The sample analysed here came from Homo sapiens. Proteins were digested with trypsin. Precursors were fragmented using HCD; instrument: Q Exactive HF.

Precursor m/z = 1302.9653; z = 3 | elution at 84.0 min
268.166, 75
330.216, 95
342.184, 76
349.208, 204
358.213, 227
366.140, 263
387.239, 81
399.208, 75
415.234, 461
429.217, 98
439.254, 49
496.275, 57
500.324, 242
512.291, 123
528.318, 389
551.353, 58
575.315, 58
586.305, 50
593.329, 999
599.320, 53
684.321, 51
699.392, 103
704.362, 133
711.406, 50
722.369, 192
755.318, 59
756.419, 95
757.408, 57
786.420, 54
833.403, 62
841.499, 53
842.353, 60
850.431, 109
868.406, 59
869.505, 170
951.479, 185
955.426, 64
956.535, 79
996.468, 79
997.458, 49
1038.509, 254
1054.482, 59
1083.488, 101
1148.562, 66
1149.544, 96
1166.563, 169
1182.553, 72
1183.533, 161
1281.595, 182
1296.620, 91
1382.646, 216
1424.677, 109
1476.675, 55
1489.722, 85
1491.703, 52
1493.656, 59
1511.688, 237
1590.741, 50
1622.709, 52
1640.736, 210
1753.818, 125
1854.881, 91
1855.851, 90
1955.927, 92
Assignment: GIPFIPMISPSPSQEELQTTLEETDQSTQEPFTTK
Match confidence: 0.99
Runners-up: none
Monoisotopic mass: 3905.8768 Da; Explained intensity: 74%; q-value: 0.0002; Order not fixed by the main ion series: G1-P3, P6-M7, P10-Q18, T33-K35
Matched peaks: 268.166 [b3] | 342.184 [internal IPM] | 349.208 [y3] | 358.213 [internal IPF] | 387.239 [a4] | 415.234 [b4] | 429.217 [internal PMIS] | 496.275 [y4] | 500.324 [a5] | 528.318 [b5] | 575.315 [y5-H2O] | 586.305 [internal PFIPM] | 593.329 [y5] | 684.321 [internal PSQEEL] | 699.392 [internal PFIPMI] | 704.362 [y6-H2O] | 722.369 [y6] | 756.419 [b7] | 833.403 [y7-NH3] | 841.499 [a8] | 850.431 [y7] | 868.406 [y15-H2O++] | 869.505 [b8] | 951.479 [y8] | 956.535 [b9] | 1038.509 [y9] | 1148.562 [y10-H2O] | 1149.544 [y10-NH3] | 1166.563 [y10] | 1281.595 [y11] | 1382.646 [y12] | 1511.688 [y13] | 1622.709 [y14-H2O] | 1640.736 [y14] | 1753.818 [y15] | 1854.881 [y16] | 1955.927 [y17]